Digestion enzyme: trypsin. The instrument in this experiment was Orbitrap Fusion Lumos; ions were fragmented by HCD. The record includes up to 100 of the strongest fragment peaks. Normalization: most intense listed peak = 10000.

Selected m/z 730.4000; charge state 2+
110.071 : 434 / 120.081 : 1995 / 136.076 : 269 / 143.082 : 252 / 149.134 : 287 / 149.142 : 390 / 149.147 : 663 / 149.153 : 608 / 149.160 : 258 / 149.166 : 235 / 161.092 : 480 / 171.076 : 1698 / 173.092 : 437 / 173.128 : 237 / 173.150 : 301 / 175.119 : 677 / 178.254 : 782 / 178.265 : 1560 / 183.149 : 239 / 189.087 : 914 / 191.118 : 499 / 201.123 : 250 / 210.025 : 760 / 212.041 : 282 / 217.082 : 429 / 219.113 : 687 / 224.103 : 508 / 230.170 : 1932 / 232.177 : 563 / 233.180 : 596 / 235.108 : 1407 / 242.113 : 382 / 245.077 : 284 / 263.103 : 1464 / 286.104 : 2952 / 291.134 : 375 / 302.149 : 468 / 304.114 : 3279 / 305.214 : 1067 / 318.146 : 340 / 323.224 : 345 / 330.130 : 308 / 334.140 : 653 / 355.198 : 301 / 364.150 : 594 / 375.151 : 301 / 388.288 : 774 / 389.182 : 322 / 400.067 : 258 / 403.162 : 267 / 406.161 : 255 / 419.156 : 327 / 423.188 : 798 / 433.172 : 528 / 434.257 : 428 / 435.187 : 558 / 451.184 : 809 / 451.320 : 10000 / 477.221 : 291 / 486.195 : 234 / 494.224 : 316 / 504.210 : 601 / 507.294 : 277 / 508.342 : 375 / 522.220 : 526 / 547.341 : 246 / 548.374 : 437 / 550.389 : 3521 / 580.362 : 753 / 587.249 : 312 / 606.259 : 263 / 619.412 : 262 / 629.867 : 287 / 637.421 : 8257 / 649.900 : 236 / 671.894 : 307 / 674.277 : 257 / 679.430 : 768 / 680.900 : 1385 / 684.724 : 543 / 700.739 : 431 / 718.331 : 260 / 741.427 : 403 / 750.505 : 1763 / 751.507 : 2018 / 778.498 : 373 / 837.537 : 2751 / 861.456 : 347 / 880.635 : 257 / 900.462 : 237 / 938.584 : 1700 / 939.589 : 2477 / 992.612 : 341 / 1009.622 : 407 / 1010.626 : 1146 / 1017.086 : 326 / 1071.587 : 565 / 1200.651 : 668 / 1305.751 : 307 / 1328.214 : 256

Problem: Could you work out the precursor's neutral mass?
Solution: 1458.785 Da, obtained as 2 × (m/z − 1.00728).

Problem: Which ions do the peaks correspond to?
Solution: 451.320 y1 +K[+304.2071] | 550.389 y2 +V | 637.421 y3 +S | 750.505 y4 +L | 837.537 y5 +S | 938.584 y6 +T | 1009.622 y7 +A | 189.087 b2 +ST | 304.114 b3 +D | 451.184 b4 +F | 522.220 b5 +A | 619.412 y3-H2O | 171.076 b2-H2O | 286.104 b3-H2O | 433.172 b4-H2O | 504.210 b5-H2O | 161.092 a2 | 423.188 a4 | 494.224 a5 | 173.092 int. AT | 173.128 int. SL-CO | 191.118 int. FA-CO | 201.123 int. SL | 217.082 int. TD | 219.113 int. FA | 235.108 int. DF-CO | 263.103 int. DF | 334.140 int. DFA | 364.150 int. TDF | 435.187 int. TDFA | 120.081 imm(F) | 305.214 tag ion

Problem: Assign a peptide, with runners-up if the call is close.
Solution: STDFATSLSVK[+304.2071] 99%